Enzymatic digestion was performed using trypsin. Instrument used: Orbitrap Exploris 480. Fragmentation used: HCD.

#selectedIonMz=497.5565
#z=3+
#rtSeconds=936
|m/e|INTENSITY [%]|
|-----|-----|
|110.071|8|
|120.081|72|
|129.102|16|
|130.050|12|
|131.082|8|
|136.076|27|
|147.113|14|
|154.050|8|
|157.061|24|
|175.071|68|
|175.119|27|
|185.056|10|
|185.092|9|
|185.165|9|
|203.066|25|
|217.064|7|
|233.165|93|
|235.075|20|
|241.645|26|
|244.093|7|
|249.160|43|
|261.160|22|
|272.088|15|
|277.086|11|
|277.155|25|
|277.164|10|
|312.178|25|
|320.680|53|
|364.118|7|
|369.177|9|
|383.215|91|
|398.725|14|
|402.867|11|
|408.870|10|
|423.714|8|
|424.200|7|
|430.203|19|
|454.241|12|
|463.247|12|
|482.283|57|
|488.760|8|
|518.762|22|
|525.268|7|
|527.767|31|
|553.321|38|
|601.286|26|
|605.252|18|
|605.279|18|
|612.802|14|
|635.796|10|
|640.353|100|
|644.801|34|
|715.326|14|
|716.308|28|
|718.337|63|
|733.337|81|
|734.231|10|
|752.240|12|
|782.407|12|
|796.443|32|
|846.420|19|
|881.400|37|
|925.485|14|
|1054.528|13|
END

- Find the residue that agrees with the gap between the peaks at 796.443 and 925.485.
  Taking the difference yields 129.042, in agreement with glutamate (E), residue mass 129.043.

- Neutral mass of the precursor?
  Computed: 1489.648 Da. Method: (m/z − 1.00728) × 3.

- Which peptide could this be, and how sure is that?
  DSSM[+15.9949]EEGVSAVAHR (confidence 0.99)

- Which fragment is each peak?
  640.353 y6+, 383.215 y3+, 175.071 a2+, 482.283 y4+, 320.680 y6++, 553.321 y5+, 644.801 y12++, 796.443 y8+, 527.767 y10++, 175.119 y1+, 601.286 y11++, 241.645 y4++, 203.066 b2+, 312.178 y2+, 518.762 y10-H2O++, 235.075 internal SM[+15.9949], 430.203 y12+++, 272.088 b3-H2O+, 612.802 y12-CH4SO++, 398.725 y8++, 925.485 y9+, 1054.528 y10+, 752.240 b7+, 463.247 y9++, 454.241 y9-H2O++, 277.086 internal M[+15.9949]E, 734.231 b7-H2O+, 185.056 b2-H2O+, 635.796 y12-H2O++, 277.164 y5++, 110.071 immonium H, 217.064 internal SM[+15.9949]-H2O, 364.118 internal SM[+15.9949]E
Further peaks fit a co-eluting peptide: FLQEEAEK, charge 2, m/z 497.25; its peaks: 147.113 y1+, 261.160 b2+, 605.279 y5+, 718.337 b6+, 733.337 y6+, 846.420 y7+